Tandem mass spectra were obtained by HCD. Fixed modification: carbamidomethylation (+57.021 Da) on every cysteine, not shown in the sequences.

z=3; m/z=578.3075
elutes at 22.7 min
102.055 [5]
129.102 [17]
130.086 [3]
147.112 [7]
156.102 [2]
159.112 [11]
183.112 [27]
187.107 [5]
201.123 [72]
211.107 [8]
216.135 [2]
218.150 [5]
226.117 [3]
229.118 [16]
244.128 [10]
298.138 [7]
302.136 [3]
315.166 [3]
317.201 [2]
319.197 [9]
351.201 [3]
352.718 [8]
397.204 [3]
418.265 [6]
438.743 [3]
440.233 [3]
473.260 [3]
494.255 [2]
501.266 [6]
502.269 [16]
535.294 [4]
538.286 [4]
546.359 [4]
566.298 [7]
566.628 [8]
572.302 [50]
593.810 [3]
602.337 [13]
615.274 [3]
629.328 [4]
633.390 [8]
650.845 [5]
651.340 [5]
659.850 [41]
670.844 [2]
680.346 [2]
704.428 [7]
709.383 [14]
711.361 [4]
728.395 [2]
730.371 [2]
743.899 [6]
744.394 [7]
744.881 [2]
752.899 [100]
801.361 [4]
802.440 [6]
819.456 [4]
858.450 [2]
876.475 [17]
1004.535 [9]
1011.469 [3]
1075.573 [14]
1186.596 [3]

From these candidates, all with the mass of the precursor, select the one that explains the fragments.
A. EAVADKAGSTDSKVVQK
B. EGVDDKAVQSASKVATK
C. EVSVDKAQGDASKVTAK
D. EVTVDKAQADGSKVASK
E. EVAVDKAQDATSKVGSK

(C)
For the b and y ions, the match counts are 3 for A, 9 for B, 21 for C, 4 for D and 4 for E.

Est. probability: 99%
Marked peaks:
a1: 102.055
y1-H2O: 129.102
y1-NH3: 130.086
y1: 147.112
VS-CO internal: 159.112
VS internal: 187.107
a2: 201.123
b2-H2O: 211.107
SK internal: 216.135
y2: 218.150
b2: 229.118
DK internal: 244.128
b3-H2O: 298.138
SVD internal: 302.136
DKA internal: 315.166
y6++: 317.201
y3: 319.197
y7++: 352.718
b4-H2O: 397.204
y4: 418.265
y9++: 438.743
y14+++: 473.260
y10-NH3++: 494.255
y15+++: 502.269
y16+++: 535.294
y11++: 538.286
y5: 546.359
prec-H2O+++: 572.302
y12++: 602.337
y6: 633.390
y13-H2O++: 650.845
y13-NH3++: 651.340
y13++: 659.850
y7: 704.428
y14++: 709.383
b7-H2O: 711.361
y15-H2O++: 743.899
y15-NH3++: 744.394
y15++: 752.899
y16++: 802.440
y8: 819.456
y9: 876.475
y10: 1004.535
b10-H2O: 1011.469
y11: 1075.573